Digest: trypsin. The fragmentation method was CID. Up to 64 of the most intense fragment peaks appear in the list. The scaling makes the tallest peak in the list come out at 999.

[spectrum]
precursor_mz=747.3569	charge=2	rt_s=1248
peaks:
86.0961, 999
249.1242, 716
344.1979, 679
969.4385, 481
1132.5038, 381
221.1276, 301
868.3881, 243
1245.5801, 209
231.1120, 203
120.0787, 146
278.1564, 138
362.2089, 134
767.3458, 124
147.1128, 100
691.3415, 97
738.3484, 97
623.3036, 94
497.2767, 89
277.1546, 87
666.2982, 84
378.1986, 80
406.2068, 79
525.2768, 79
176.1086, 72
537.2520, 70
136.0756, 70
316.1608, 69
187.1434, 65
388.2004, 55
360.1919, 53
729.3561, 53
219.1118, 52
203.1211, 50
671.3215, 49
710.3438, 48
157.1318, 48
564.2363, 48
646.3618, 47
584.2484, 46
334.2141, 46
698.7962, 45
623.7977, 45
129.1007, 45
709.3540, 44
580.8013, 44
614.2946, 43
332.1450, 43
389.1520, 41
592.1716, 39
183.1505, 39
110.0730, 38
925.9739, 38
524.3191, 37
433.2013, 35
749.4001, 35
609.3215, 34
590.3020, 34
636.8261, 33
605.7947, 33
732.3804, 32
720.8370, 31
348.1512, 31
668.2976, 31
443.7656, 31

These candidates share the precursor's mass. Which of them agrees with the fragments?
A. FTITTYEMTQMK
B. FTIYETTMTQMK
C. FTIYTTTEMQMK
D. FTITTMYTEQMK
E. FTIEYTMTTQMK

Best fit: C

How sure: 0.99
What each peak is:
mz,ion
86.0961,imm L/I
249.1242,b2
344.1979,b3-H2O
969.4385,y8
1132.5038,y9
221.1276,a2
868.3881,y7
1245.5801,y10
231.1120,b2-H2O
120.0787,imm F
278.1564,y2
362.2089,b3
767.3458,y6
147.1128,y1
738.3484,parent-H2O 2+
623.3036,y10 2+
497.2767,a4
277.1546,internal-IY
666.2982,y5
406.2068,y3
525.2768,b4
537.2520,y4
136.0756,imm Y
388.2004,y3-H2O
334.2141,a3
709.3540,b6-H2O
614.2946,y10-H2O 2+
332.1450,internal-TTE
389.1520,internal-EMQ